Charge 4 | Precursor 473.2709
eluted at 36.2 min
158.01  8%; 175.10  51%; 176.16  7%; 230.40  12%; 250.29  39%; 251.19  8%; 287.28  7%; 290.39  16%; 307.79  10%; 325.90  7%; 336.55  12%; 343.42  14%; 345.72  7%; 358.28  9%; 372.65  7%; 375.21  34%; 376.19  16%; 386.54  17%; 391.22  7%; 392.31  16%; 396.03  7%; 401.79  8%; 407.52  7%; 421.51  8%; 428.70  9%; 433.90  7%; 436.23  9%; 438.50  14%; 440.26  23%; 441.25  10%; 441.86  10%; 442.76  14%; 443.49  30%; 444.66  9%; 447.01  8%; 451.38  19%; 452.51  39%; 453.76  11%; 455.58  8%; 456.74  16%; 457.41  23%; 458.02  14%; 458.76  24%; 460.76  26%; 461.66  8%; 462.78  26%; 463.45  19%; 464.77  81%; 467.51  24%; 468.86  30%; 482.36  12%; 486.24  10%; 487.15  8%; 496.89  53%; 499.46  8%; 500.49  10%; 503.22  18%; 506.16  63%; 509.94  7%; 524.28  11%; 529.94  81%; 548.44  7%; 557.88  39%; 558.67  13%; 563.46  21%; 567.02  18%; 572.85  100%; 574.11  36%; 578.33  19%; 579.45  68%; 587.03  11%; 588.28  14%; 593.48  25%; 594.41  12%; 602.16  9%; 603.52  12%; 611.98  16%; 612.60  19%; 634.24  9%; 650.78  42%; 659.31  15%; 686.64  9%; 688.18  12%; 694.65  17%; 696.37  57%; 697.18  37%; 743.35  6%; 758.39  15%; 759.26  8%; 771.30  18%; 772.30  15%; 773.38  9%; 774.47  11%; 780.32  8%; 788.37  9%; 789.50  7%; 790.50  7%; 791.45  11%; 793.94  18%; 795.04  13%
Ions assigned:
- y1-NH3, 158.01
- y1, 175.10
- b2²⁺, 250.29
- y3, 375.21
- y13³⁺, 464.77
- precursor-H2O⁴⁺, 468.86
- b2, 499.46
- y4, 503.22
- b12³⁺, 506.16
- b13³⁺, 529.94
- b14³⁺, 572.85
- y5, 574.11
- b9²⁺, 602.16
- y11²⁺, 612.60
- y6, 688.18
- b11²⁺, 694.65
- y13²⁺, 696.37
- b12²⁺, 758.39
- y14²⁺, 774.47
- b13²⁺, 793.94
Ranked matches: {"[TMT6plex]-IRPAPRPNANAQAER": "99%"}
Mods: a TMT 6/10/11-plex tag on the N-terminus; Molecular formula: C77[13C]4H137N28[15N]O23; Calculated monoisotopic mass: 1889.0547 Da; Precursor error: -0.1 ppm; Matched intensity: 37%; Backbone bonds with an ion: 9 of 14; Protein: Nucleolar RNA-associated family protein (PAPYR_12486, A0ABQ8U1U5); Location: 526-540; Order not shown by the fragments: P3-A4, P5-A9

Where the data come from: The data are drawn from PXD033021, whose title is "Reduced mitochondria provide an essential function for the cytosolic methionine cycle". Organism: Paratrimastix pyriformis. Conditions of this sample: material: cells; tmt channels: differential centrifugation subcellular fractions (LOPIT). Enzyme used for proteolysis: trypsin. MS instrument: Orbitrap Fusion | fragmentation: CID. Fragments were measured at unit resolution, so match them within 0.5 m/z.